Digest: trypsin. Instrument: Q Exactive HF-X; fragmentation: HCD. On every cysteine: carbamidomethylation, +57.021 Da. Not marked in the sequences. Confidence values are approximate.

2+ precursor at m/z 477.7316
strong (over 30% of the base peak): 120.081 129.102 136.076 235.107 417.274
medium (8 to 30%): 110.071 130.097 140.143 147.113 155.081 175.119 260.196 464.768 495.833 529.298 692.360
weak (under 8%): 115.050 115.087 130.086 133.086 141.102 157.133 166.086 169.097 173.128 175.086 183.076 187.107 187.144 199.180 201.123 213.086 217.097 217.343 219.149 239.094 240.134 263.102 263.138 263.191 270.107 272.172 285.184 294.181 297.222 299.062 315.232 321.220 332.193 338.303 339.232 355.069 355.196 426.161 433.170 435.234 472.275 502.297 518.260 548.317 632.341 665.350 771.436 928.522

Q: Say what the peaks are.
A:
147.113,y1 +K
260.196,y2 +I
472.275,y4 +PD
529.298,y5 +G
692.360,y6 +Y
263.102,b2 +DF
426.161,b3 +Y
129.102,y1-H2O
130.086,y1-NH3
235.107,a2
270.107,internal GPD
433.170,internal YGPD
120.081,immonium F
136.076,immonium Y

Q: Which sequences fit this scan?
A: DFYGPDIK
Probability correct: 0.99

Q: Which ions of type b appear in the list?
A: b2 and b3.

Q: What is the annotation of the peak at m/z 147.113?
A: The ion y1 gives the peak at m/z 147.113; it corresponds to the last residue (K), charge 1+.

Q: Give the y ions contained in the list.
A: y1, y2, y4, y5 and y6.

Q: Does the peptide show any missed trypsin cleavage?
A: No, none.